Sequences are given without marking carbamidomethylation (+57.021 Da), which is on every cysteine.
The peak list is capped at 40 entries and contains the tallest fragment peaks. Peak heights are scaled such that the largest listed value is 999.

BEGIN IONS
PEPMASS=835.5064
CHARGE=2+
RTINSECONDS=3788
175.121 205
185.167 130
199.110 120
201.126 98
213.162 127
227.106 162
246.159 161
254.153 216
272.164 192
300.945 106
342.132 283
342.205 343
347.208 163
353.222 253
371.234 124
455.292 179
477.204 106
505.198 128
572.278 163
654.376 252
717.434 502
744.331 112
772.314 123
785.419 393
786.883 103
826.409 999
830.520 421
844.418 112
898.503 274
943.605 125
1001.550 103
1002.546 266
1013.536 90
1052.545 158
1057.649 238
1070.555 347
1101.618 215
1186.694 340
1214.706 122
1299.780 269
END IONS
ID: VATVIENLLGTTIVAR (0.99)
Chemical formula: C74H132N20O23; Calculated mass: 1668.9774 Da; Bonds covered: 9 of 15; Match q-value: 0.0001; Species: Carnobacterium maltaromaticum
Annotated peaks: 175.121 (y1), 246.159 (y2), 254.153 (b3-H2O), 272.164 (b3), 342.205 (VIE internal), 353.222 (b4-H2O), 371.234 (b4), 717.434 (y7), 830.520 (y8), 943.605 (y9), 1057.649 (y10), 1186.694 (y11), 1299.780 (y12)

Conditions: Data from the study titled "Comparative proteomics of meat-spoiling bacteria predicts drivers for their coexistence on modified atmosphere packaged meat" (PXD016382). Conditions of this sample: material: bacterial cells; medium: meat simulation medium; time: exponential growth phase. Peptides were generated by digestion with trypsin. Instrument: Q Exactive HF-X (fragmentation by HCD).